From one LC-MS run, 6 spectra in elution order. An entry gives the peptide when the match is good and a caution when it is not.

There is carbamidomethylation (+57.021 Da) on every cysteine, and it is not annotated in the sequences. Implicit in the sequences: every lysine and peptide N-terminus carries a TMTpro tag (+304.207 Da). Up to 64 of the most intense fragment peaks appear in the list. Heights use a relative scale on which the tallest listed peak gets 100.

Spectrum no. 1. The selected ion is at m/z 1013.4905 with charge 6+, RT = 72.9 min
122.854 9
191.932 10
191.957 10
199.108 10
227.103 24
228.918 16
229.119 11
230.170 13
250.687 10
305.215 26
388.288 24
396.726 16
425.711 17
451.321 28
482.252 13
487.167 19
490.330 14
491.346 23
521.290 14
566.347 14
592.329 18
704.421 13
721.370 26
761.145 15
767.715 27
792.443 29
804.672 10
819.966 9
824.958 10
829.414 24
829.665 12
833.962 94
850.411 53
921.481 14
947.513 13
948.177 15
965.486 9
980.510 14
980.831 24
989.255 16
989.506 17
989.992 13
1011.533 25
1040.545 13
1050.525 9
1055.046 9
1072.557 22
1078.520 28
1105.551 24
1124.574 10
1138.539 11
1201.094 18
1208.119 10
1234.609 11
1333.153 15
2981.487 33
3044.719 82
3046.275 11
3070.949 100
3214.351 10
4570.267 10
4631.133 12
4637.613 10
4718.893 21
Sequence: SEAEEIDVGKPEEPEASEEPPES[Phospho]VKS[Phospho]DHKEETEEEPEDK via the M+1 peak (very low); else SEAEEIDVGKPEEPEAS[Phospho]EEPPESVKS[Phospho]DHKEETEEEPEDK via the M+1 peak (very low); else SEAEEIDVGKPEEPEAS[Phospho]EEPPES[Phospho]VKSDHKEETEEEPEDK via the M+1 peak (very low); else SEAEEIDVGKPEEPEASEEPPES[Phospho]VKSDHKEET[Phospho]EEEPEDK via the M+1 peak (very low)
Same sequence; the site is what is uncertain.
Precursor neutral mass: 6074.899 Da (M+1 peak)
Identified fragments under the best match:
122.854 9 ?
191.932 10 ?
191.957 10 ?
199.108 10 ?
227.103 24 ?
228.918 16 ?
229.119 11 ?
230.170 13 ?
250.687 10 ?
305.215 26 cleaved tag
388.288 24 ?
396.726 16 y4++
425.711 17 ?
451.321 28 y1
482.252 13 ?
487.167 19 ?
490.330 14 ?
491.346 23 ?
521.290 14 b2
566.347 14 y2
592.329 18 b3
704.421 13 ?
721.370 26 b4
761.145 15 ?
767.715 27 ?
792.443 29 y4
804.672 10 ?
819.966 9 ?
824.958 10 b10-H2O++
829.414 24 ?
829.665 12 ?
833.962 94 b10++
850.411 53 b5
921.481 14 y5
947.513 13 ?
948.177 15 ?
965.486 9 ?
980.510 14 ?
980.831 24 ?
989.255 16 ?
989.506 17 ?
989.992 13 ?
1011.533 25 b13++
1040.545 13 ?
1050.525 9 y6
1055.046 9 ?
1072.557 22 ?
1078.520 28 b7
1105.551 24 ?
1124.574 10 b15++
1138.539 11 ?
1201.094 18 ?
1208.119 10 ?
1234.609 11 b9
1333.153 15 ?
2981.487 33 ?
3044.719 82 ?
3046.275 11 ?
3070.949 100 ?
3214.351 10 ?
4570.267 10 ?
4631.133 12 ?
4637.613 10 ?
4718.893 21 ?

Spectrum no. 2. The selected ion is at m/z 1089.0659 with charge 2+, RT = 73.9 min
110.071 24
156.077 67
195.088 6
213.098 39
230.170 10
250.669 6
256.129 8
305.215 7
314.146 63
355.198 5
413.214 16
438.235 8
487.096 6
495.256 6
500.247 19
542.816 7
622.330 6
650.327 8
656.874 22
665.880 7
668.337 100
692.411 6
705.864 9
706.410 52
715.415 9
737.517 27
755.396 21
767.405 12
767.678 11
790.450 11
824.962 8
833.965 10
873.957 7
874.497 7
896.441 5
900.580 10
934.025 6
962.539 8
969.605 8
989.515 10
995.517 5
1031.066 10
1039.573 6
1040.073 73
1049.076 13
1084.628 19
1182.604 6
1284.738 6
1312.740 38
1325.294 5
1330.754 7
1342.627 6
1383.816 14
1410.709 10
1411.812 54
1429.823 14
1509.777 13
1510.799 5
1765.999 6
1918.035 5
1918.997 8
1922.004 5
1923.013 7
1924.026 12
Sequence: KYS[Phospho]DVEVPASVTGH (high)
PTMs: phosphorylation on S3; Molecular formula: C81[13C]14H152N19[15N]4O32P; Calculated monoisotopic mass: 2176.1062 Da; Organism: Mus musculus; Precursor neutral mass: 2176.117 Da; Specificity: one end was not made by the enzyme; Order taken from the database: S3-D4, P8-A9
Identified fragments:
110.071 24 imm. H
156.077 67 y1
195.088 6 y2-H2O
213.098 39 y2
230.170 10 ?
250.669 6 ?
256.129 8 int. PAS
305.215 7 cleaved tag
314.146 63 y3
355.198 5 int. VPAS
413.214 16 y4
438.235 8 ?
487.096 6 ?
495.256 6 ?
500.247 19 y5
542.816 7 ?
622.330 6 ?
650.327 8 y7-H2O
656.874 22 ?
665.880 7 ?
668.337 100 y7
692.411 6 ?
705.864 9 ?
706.410 52 b7-H3PO4++
715.415 9 ?
737.517 27 b1
755.396 21 b7++
767.405 12 y8
767.678 11 ?
790.450 11 b9-H3PO4++
824.962 8 ?
833.965 10 b10-H3PO4++
873.957 7 b10-H2O++
874.497 7 ?
896.441 5 y9
900.580 10 b2
934.025 6 b12-H3PO4++
962.539 8 b13-H3PO4++
969.605 8 b3-H3PO4
989.515 10 ?
995.517 5 y10
1031.066 10 ?
1039.573 6 ?
1040.073 73 precursor-H3PO4++
1049.076 13 ?
1084.628 19 b4-H3PO4
1182.604 6 b4
1284.738 6 ?
1312.740 38 b6-H3PO4
1325.294 5 ?
1330.754 7 ?
1342.627 6 y13-H3PO4
1383.816 14 ?
1410.709 10 b6
1411.812 54 b7-H3PO4
1429.823 14 ?
1509.777 13 b7
1510.799 5 ?
1765.999 6 b11-H3PO4
1918.035 5 ?
1918.997 8 ?
1922.004 5 ?
1923.013 7 ?
1924.026 12 ?

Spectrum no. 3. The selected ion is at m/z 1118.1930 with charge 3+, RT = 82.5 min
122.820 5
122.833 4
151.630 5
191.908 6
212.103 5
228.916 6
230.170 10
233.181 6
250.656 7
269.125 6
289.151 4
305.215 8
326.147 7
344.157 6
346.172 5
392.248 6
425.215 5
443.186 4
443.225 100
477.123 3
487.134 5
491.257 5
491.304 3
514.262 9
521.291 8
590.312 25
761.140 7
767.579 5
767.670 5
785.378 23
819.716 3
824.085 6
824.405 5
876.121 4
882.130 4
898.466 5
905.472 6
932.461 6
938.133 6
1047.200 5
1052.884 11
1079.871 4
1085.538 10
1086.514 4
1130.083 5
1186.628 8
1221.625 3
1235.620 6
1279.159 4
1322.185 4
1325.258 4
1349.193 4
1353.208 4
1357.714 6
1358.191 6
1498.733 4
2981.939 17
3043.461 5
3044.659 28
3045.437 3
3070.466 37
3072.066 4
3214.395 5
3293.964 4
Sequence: SES[Phospho]PTCKS[Phospho]CKSELPSSAPGGGGV via the M+1 peak (very low); else SES[Phospho]PTCKSCKS[Phospho]ELPSSAPGGGGV via the M+1 peak (very low); else SES[Phospho]PT[Phospho]CKSCKSELPSSAPGGGGV via the M+1 peak (very low)
Same sequence; the site is what is uncertain.
Organism: Mus musculus; Precursor neutral mass: 3351.557 Da (M+1 peak)
Identified fragments under the best match:
122.820 5 ?
122.833 4 ?
151.630 5 ?
191.908 6 ?
212.103 5 int. PGG
228.916 6 ?
230.170 10 ?
233.181 6 ?
250.656 7 ?
269.125 6 int. PGGG
289.151 4 y4
305.215 8 cleaved tag
326.147 7 int. PGGGG
344.157 6 ?
346.172 5 y5
392.248 6 b1
425.215 5 ?
443.186 4 ?
443.225 100 y6
477.123 3 ?
487.134 5 ?
491.257 5 ?
491.304 3 ?
514.262 9 y7
521.291 8 b2
590.312 25 b3-H3PO4
761.140 7 ?
767.579 5 ?
767.670 5 ?
785.378 23 y10
819.716 3 ?
824.085 6 ?
824.405 5 ?
876.121 4 ?
882.130 4 ?
898.466 5 y11
905.472 6 ?
932.461 6 ?
938.133 6 ?
1047.200 5 ?
1052.884 11 ?
1079.871 4 ?
1085.538 10 ?
1086.514 4 ?
1130.083 5 ?
1186.628 8 ?
1221.625 3 ?
1235.620 6 ?
1279.159 4 ?
1322.185 4 ?
1325.258 4 ?
1349.193 4 ?
1353.208 4 ?
1357.714 6 ?
1358.191 6 ?
1498.733 4 ?
2981.939 17 ?
3043.461 5 ?
3044.659 28 ?
3045.437 3 b19-H2O
3070.466 37 ?
3072.066 4 ?
3214.395 5 ?
3293.964 4 ?

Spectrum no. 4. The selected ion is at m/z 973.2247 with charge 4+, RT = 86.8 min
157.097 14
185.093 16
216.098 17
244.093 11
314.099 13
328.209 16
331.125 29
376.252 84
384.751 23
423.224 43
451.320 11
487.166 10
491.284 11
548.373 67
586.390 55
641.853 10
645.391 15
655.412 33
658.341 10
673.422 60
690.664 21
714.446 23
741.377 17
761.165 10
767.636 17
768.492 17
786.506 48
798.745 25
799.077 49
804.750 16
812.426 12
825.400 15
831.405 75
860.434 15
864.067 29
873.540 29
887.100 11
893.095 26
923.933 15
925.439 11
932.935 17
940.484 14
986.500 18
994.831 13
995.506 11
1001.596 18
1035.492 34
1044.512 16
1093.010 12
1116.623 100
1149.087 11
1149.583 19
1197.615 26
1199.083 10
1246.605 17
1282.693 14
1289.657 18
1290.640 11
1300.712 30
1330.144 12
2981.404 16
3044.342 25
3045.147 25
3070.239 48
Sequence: APISLSQDPSPPLN[Deamidated]GS[Phospho]TTSCGPDRRTPS[Phospho]PK (medium)
Precursor neutral mass: 3888.870 Da
Identified fragments:
157.097 14 int. PS-CO
185.093 16 int. PS
216.098 17 int. SQ
244.093 11 int. QD
314.099 13 ?
328.209 16 ?
331.125 29 int. SQD
376.252 84 b1
384.751 23 ?
423.224 43 int. PPLN[Deamidated]
451.320 11 y1
487.166 10 ?
491.284 11 ?
548.373 67 y2
586.390 55 b3
641.853 10 ?
645.391 15 ?
655.412 33 b4-H2O
658.341 10 ?
673.422 60 b4
690.664 21 ?
714.446 23 y4-H3PO4
741.377 17 ?
761.165 10 ?
767.636 17 ?
768.492 17 b5-H2O
786.506 48 b5
798.745 25 ?
799.077 49 ?
804.750 16 ?
812.426 12 y4
825.400 15 ?
831.405 75 ?
860.434 15 ?
864.067 29 y20+++
873.540 29 b6
887.100 11 ?
893.095 26 ?
923.933 15 ?
925.439 11 ?
932.935 17 ?
940.484 14 ?
986.500 18 ?
994.831 13 ?
995.506 11 ?
1001.596 18 b7
1035.492 34 y16-H3PO4++
1044.512 16 ?
1093.010 12 y17-H3PO4++
1116.623 100 b8
1149.087 11 ?
1149.583 19 ?
1197.615 26 ?
1199.083 10 ?
1246.605 17 y20-H3PO4++
1282.693 14 b10-H2O
1289.657 18 ?
1290.640 11 ?
1300.712 30 b10
1330.144 12 ?
2981.404 16 ?
3044.342 25 ?
3045.147 25 ?
3070.239 48 ?

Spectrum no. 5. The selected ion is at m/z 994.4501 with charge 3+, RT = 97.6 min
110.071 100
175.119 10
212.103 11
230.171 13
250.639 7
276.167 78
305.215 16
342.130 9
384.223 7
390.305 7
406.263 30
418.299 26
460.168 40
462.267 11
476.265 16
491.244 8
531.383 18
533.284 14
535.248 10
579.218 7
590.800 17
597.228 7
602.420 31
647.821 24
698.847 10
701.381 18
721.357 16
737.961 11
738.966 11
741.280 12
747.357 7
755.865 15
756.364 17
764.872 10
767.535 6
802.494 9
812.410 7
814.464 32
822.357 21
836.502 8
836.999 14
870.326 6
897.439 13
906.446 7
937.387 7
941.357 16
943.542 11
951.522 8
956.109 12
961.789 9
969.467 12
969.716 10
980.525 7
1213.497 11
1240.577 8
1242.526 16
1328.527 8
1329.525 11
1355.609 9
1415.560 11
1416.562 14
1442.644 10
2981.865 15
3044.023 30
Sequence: TPS[Phospho]ELHNDNFSLSTIAEGSHPNDD (fairly high); else T[Phospho]PSELHNDNFSLSTIAEGSHPNDD (very low)
Same sequence; the site is what is uncertain.
PTMs: phosphorylation on S3; Molecular formula: C116[13C]7H187N32[15N]2O50P; Calculated monoisotopic mass: 2980.3048 Da; Organism: Mus musculus; Precursor neutral mass: 2980.328 Da; Specificity: one end was not made by the enzyme; Order taken from the database: P2-F10, S13-I15, G18-S19, P21-D24
Identified fragments under the best match:
110.071 100 imm. H
175.119 10 ?
212.103 11 int. PN
230.171 13 ?
250.639 7 ?
276.167 78 ?
305.215 16 cleaved tag
342.130 9 ?
384.223 7 ?
390.305 7 ?
406.263 30 b1
418.299 26 ?
460.168 40 y4
462.267 11 ?
476.265 16 b6-H3PO4++
491.244 8 ?
531.383 18 ?
533.284 14 b7-H3PO4++
535.248 10 ?
579.218 7 y5-H2O
590.800 17 b8-H3PO4++
597.228 7 y5
602.420 31 ?
647.821 24 b9-H3PO4++
698.847 10 ?
701.381 18 b4-H3PO4
721.357 16 b10-H3PO4++
737.961 11 ?
738.966 11 ?
741.280 12 y7
747.357 7 ?
755.865 15 ?
756.364 17 ?
764.872 10 b11-H3PO4++
767.535 6 ?
802.494 9 ?
812.410 7 ?
814.464 32 b5-H3PO4
822.357 21 ?
836.502 8 ?
836.999 14 ?
870.326 6 y8
897.439 13 ?
906.446 7 ?
937.387 7 ?
941.357 16 y9
943.542 11 ?
951.522 8 b6-H3PO4
956.109 12 ?
961.789 9 precursor-H3PO4+++
969.467 12 ?
969.716 10 ?
980.525 7 ?
1213.497 11 ?
1240.577 8 ?
1242.526 16 y12
1328.527 8 ?
1329.525 11 ?
1355.609 9 y13
1415.560 11 ?
1416.562 14 ?
1442.644 10 y14
2981.865 15 ?
3044.023 30 ?

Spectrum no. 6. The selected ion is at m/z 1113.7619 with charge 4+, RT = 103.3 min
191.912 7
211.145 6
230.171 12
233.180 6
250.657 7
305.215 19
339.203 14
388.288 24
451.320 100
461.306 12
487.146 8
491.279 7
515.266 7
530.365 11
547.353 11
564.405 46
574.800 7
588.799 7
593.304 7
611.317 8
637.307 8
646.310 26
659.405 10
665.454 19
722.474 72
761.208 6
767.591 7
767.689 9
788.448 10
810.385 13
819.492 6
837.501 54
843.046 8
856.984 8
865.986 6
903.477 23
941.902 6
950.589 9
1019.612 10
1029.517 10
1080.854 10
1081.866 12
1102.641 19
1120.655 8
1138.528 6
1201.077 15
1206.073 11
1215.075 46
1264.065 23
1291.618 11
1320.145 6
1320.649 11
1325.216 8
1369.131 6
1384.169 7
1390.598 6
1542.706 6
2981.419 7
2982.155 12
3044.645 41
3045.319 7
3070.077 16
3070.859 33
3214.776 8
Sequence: N[Deamidated]FPMEMEPSASLDTFPSENENFLCELVDT[Phospho]AVTK (very low); else NFPMEMEPSASLDTFPSENEN[Deamidated]FLCELVDT[Phospho]AVTK (very low); else NFPMEMEPSASLDTFPSEN[Deamidated]ENFLCELVDT[Phospho]AVTK (very low); else NFPMEMEPSASLDTFPSENENFLCELVDT[Phospho]AVTK via the M+1 peak (very low)
Deamidation and a 13C precursor both add about 1 Da.
Precursor neutral mass: 4451.018 Da
Identified fragments under the best match:
191.912 7 ?
211.145 6 ?
230.171 12 ?
233.180 6 ?
250.657 7 ?
305.215 19 cleaved tag
339.203 14 ?
388.288 24 ?
451.320 100 y1
461.306 12 ?
487.146 8 ?
491.279 7 ?
515.266 7 ?
530.365 11 ?
547.353 11 ?
564.405 46 ?
574.800 7 ?
588.799 7 ?
593.304 7 ?
611.317 8 ?
637.307 8 ?
646.310 26 ?
659.405 10 ?
665.454 19 ?
722.474 72 y4
761.208 6 ?
767.591 7 ?
767.689 9 ?
788.448 10 ?
810.385 13 ?
819.492 6 ?
837.501 54 ?
843.046 8 ?
856.984 8 ?
865.986 6 ?
903.477 23 y5
941.902 6 ?
950.589 9 ?
1019.612 10 y7-H3PO4
1029.517 10 ?
1080.854 10 ?
1081.866 12 ?
1102.641 19 ?
1120.655 8 ?
1138.528 6 ?
1201.077 15 ?
1206.073 11 ?
1215.075 46 ?
1264.065 23 ?
1291.618 11 ?
1320.145 6 ?
1320.649 11 ?
1325.216 8 ?
1369.131 6 ?
1384.169 7 ?
1390.598 6 ?
1542.706 6 y24++
2981.419 7 ?
2982.155 12 ?
3044.645 41 ?
3045.319 7 ?
3070.077 16 ?
3070.859 33 ?
3214.776 8 ?

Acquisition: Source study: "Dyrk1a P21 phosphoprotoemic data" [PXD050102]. Sample organism: Mus musculus. Recorded for this sample: material: whole brain; time: postnatal day 21; extract: phosphopeptide immunoaffinity enrichment. Proteolysis: trypsin. Fragmentation by HCD; spectra measured on Orbitrap Fusion.